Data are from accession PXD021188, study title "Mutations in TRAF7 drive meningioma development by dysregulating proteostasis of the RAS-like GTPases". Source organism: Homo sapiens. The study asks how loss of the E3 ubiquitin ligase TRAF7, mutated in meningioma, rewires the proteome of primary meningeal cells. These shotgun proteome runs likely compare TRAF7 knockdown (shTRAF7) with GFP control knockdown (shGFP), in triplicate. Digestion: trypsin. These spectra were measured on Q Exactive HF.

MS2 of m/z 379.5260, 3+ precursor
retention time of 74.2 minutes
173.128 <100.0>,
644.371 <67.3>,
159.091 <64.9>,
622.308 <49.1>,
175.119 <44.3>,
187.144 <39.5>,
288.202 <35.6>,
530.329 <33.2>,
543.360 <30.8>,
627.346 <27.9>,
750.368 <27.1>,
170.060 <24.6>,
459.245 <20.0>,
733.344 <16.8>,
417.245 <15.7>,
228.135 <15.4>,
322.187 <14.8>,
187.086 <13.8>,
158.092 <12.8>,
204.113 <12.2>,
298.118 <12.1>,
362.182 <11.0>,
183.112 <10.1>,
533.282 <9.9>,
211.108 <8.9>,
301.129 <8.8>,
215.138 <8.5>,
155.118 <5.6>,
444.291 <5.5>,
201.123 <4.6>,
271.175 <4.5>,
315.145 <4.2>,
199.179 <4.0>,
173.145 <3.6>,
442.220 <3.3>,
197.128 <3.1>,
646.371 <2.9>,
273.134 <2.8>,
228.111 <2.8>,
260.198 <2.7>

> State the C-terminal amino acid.
R, arginine.

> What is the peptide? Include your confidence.
TVWQYHFR (very strong)

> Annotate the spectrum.
| m/z | ion |
|---|---|
| 158.092 | y1-NH3+ |
| 159.091 | W immonium |
| 173.128 | a2+ |
| 175.119 | y1+ |
| 183.112 | b2-H2O+ |
| 201.123 | b2+ |
| 273.134 | YH-CO internal |
| 301.129 | YH internal |
| 315.145 | WQ internal |
| 322.187 | y2+ |
| 442.220 | y3-NH3+ |
| 459.245 | y3+ |
| 622.308 | y4+ |
| 733.344 | y5-NH3+ |
| 750.368 | y5+ |

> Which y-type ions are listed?
y1, y2, y3, y4 and y5.